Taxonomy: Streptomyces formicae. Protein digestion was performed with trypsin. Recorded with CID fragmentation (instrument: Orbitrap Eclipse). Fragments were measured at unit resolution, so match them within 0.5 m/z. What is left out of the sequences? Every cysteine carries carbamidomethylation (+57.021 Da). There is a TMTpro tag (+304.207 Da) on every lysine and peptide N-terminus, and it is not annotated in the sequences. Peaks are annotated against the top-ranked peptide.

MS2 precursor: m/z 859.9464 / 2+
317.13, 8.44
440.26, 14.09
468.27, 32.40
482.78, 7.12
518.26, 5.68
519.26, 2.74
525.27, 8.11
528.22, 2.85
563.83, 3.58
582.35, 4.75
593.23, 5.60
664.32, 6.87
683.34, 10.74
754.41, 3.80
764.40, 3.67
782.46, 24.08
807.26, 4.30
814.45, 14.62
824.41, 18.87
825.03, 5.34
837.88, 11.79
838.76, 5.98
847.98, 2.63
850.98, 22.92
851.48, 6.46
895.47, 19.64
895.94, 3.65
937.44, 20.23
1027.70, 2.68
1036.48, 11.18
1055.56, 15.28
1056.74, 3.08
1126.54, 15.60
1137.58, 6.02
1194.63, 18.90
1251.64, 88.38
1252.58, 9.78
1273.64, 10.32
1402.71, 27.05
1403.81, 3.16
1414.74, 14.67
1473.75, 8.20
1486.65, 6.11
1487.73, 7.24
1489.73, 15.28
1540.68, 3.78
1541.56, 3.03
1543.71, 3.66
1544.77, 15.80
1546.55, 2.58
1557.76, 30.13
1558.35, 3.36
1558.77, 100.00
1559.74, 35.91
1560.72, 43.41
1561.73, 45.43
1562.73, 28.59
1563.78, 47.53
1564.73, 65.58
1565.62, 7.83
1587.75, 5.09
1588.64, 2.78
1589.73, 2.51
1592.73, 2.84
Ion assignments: y12 = 1251.64, b1 = 468.27, b10 = 1402.71, b5 = 782.46, parent-H2O++ = 850.98, y8 = 937.44, b6 = 895.47, y11 = 1194.63, y7 = 824.41, b12 = 1544.77, b8 = 1126.54, b7 = 1055.56, a1 = 440.26, y9 = 1036.48, b4 = 683.34, b9 = 1273.64, y12 isotope = 1252.58, y3 = 317.13, b11 = 1473.75, b2 = 525.27, y6 = 664.32, y10 = 1137.58, y5 = 593.23, b3 = 582.35, y7-NH3 = 807.26, a5 = 754.41, b5-H2O = 764.40, b10 isotope = 1403.81, b7 isotope = 1056.74
First choice: YGGTVLCAFEAAR
Est. probability: 99%
PTMs: only the fixed ones; Molecular formula: C70[13C]7H120N18[15N]2O22S; Intensity explained: 44%; Backbone bonds with an ion: 12 of 12; Source protein: UTP--glucose-1-phosphate uridylyltransferase (KY5_0696c, A0A291Q2M0); Location: 156-168; Precursor neutral mass: 1717.878 Da; Residues whose order the peaks leave open: none